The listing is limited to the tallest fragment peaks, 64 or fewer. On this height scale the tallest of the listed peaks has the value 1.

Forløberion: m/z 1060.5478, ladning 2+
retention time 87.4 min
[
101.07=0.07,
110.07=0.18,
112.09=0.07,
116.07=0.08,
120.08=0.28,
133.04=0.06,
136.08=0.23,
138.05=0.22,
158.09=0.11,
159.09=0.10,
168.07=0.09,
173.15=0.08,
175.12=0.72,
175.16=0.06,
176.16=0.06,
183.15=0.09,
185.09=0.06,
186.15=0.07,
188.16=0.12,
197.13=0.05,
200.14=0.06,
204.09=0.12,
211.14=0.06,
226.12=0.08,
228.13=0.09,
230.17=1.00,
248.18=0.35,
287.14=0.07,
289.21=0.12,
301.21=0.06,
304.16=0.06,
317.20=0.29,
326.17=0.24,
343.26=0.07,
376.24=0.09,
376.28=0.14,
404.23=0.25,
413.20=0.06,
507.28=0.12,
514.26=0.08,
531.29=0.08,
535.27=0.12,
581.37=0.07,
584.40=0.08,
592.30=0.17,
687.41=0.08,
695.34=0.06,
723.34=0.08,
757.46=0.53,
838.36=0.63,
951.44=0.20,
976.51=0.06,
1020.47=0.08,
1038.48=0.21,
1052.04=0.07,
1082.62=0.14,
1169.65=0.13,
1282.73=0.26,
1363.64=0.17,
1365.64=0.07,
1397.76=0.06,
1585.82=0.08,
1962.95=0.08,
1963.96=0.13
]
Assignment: (+229.16)-SSMGMDISPIDLINIER, secure, 99%
Modified residues: a TMT 6/10/11-plex tag on the N-terminus
Calculated monoisotopic mass: 2119.0856 Da
Precursor error: -2.2 ppm
Explained intensity: 68%
Source protein: Nucleolar protein 56 (NOP56, I3KX47)
Residues: 251-267
Species: Oreochromis niloticus
Observed mass: 2119.081 Da
Order taken from the database: P9-D11, N14-I15
Peak identities:
112.09: Imm-R-NH3
158.09: y1-NH3
175.12: y1
183.15: int(PI-CO)
185.09: int(SP)
200.14: int(IN-CO)
211.14: int(PI)
228.13: int(IN)
230.17: whole tag
287.14: y2-NH3
289.21: a1
304.16: y2
317.20: b1
326.17: int(PID)
376.24: a2
404.23: b2
413.20: int(DISP)
507.28: a3
514.26: y4-NH3
531.29: y4
535.27: b3
592.30: b4
695.34: a5
723.34: b5
757.46: y6
838.36: b6
951.44: b7
1020.47: b8-H2O
1038.48: b8
1052.04: prec-NH3++
1082.62: y9
1169.65: y10
1282.73: y11
1363.64: b11
1397.76: y12
1585.82: y14

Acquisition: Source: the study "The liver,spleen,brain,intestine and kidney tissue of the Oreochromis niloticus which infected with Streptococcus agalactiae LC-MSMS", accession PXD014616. Origin (species): Oreochromis niloticus niloticus. Protease for the digest: trypsin. Peptides were fragmented with HCD and the spectra were recorded on Q Exactive.